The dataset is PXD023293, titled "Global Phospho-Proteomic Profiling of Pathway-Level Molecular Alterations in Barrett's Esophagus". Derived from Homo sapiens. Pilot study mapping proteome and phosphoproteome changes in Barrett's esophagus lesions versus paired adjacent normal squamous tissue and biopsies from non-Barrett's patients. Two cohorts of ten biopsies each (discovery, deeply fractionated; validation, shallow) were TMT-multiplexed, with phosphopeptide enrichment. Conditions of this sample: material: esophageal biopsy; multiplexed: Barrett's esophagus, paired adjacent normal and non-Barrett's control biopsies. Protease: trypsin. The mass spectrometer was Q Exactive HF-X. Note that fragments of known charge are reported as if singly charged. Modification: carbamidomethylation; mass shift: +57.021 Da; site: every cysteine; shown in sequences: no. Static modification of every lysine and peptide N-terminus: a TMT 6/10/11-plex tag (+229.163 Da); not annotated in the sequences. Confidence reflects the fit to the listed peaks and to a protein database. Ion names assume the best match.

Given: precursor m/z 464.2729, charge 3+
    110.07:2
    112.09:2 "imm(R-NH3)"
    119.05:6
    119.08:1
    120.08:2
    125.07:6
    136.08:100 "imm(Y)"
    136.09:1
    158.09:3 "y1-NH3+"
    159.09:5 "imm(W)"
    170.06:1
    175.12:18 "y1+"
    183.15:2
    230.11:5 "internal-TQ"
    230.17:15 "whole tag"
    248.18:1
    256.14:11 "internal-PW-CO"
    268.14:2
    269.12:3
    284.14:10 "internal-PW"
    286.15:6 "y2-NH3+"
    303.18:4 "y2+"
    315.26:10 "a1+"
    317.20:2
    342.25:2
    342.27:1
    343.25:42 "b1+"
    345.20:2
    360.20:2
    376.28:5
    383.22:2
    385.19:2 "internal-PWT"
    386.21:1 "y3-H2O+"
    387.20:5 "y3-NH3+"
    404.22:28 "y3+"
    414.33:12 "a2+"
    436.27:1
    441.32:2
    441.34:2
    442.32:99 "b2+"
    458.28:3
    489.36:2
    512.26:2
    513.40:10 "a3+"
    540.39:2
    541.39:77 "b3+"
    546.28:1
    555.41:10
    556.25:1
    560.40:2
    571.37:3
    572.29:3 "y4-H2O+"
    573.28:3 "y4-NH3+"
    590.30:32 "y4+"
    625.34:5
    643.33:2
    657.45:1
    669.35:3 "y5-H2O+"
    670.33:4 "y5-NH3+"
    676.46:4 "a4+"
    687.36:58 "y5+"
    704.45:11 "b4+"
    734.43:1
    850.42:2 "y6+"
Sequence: LVVYPWTQR (confident, 99%)
Precursor mass error: -0.2 ppm | Share of listed intensity explained: 87% | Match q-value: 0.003 | Specificity: one end was not made by the enzyme | Order not shown by the fragments: none